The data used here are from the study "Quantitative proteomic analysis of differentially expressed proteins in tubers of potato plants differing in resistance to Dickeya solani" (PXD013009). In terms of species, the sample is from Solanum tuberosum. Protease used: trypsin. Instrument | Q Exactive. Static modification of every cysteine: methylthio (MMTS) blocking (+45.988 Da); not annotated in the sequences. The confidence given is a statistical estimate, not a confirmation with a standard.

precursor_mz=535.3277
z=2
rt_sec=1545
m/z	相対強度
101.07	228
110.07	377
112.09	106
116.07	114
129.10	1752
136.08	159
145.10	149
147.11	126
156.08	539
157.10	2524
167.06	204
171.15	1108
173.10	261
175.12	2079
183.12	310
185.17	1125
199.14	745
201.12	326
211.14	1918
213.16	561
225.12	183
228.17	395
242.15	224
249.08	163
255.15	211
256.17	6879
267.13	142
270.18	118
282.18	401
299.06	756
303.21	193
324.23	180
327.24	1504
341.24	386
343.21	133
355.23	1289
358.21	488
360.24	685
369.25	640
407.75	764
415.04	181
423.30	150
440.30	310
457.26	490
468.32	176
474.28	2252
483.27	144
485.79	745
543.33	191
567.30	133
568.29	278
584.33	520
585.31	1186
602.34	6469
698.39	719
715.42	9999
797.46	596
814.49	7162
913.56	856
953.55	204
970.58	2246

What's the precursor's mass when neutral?
It is 1068.641 Da, since (m/z − 1.00728) × 2 gives that value.

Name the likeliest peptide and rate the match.
VGVVIQNGKR [99%]

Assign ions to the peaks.
101.07,Imm-Q
112.09,Imm-R-NH3
129.10,a2
157.10,b2
171.15,internal VV-CO
175.12,y1
185.17,internal VI-CO
199.14,internal VV
213.16,internal VI
242.15,internal IQ
256.17,b3
303.21,y2
327.24,a4
343.21,y3-NH3
355.23,b4
358.21,y6²⁺
360.24,y3
369.25,internal GVVI
407.75,y7²⁺
468.32,b5
474.28,y4
485.79,y9²⁺
585.31,y5-NH3
602.34,y5
698.39,y6-NH3
715.42,y6
797.46,y7-NH3
814.49,y7
913.56,y8
953.55,y9-NH3
970.58,y9

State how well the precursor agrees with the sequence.
The calculated m/z is 535.3275, so the error is +0.4 ppm.

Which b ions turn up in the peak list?
b2, b3, b4 and b5.

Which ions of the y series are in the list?
y1, y2, y3, y4, y5, y6, y7, y8 and y9.